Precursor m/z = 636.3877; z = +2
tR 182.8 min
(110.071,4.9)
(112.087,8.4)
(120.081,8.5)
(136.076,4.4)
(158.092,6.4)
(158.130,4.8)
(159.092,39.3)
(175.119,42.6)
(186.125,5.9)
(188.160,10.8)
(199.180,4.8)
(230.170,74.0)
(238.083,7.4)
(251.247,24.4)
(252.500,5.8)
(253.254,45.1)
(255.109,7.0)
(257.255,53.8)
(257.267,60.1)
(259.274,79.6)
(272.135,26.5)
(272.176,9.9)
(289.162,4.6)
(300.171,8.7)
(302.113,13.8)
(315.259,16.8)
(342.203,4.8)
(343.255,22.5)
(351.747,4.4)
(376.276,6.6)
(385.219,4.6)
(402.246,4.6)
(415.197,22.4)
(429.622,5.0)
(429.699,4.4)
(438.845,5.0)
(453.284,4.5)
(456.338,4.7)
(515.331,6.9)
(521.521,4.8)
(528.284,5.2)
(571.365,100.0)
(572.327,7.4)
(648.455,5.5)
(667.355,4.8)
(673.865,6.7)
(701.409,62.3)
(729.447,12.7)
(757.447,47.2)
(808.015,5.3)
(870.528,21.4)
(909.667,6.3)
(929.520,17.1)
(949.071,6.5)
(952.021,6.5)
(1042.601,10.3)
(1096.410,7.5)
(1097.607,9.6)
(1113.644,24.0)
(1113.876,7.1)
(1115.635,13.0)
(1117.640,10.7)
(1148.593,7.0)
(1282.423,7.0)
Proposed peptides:
#1 (+229.16)-LLDWLINR, 0.99
Precursor error: +0.6 ppm
Bond coverage: 7 of 7
Protein: CDK5 regulatory subunit-associated protein 3 (MGAL_10B062209, A0A8B6FUI6)
Order not fixed by the main ion series: none
Annotated peaks: [(112.087, "imm R-NH3"), (158.092, "y1-NH3"), (159.092, "imm W"), (175.119, "y1"), (230.170, "whole tag"), (272.135, "y2-NH3"), (289.162, "y2"), (315.259, "a1"), (343.255, "b1"), (385.219, "y3-NH3"), (402.246, "y3"), (415.197, "int LDW"), (456.338, "b2"), (515.331, "y4"), (528.284, "int LDWL"), (571.365, "b3"), (701.409, "y5"), (729.447, "a4"), (757.447, "b4"), (870.528, "b5"), (929.520, "y7")]

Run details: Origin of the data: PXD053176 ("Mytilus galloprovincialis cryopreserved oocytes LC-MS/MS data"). The sample analysed here came from Mytilus galloprovincialis. Recorded for this sample: material: oocytes; multiplexed conditions: seawater control, DMSO 1.5 M, ethylene glycol 1.5 M, each cryoprotectant with flash freezing or monitored slow freezing; fraction: 8. The protease here was trypsin. Instrument | LTQ Orbitrap Elite.